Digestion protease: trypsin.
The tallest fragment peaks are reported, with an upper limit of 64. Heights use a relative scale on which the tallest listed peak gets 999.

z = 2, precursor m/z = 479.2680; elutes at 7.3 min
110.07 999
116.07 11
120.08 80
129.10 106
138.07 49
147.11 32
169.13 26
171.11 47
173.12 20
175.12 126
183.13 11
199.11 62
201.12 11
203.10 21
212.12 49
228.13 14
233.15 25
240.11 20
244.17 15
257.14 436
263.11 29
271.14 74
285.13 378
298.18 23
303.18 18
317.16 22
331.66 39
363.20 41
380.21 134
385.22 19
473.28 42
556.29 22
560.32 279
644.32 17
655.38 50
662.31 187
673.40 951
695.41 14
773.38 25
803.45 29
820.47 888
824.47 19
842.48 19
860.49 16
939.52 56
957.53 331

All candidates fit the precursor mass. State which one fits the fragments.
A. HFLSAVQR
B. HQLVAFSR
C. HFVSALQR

HFLSAVQR, candidate A. Matched b and y ion counts: 8 for A, 2 for B and 5 for C.

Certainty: 99%
Ion assignments:
- 110.07: imm H
- 120.08: imm F
- 175.12: y1
- 201.12: internal-LS
- 228.13: internal-VQ
- 257.14: a2
- 285.13: b2
- 303.18: y2
- 380.21: b3-H2O
- 385.22: y3-NH3
- 473.28: y4
- 556.29: b5
- 560.32: y5
- 673.40: y6
- 803.45: y7-NH3
- 820.47: y7
- 957.53: parent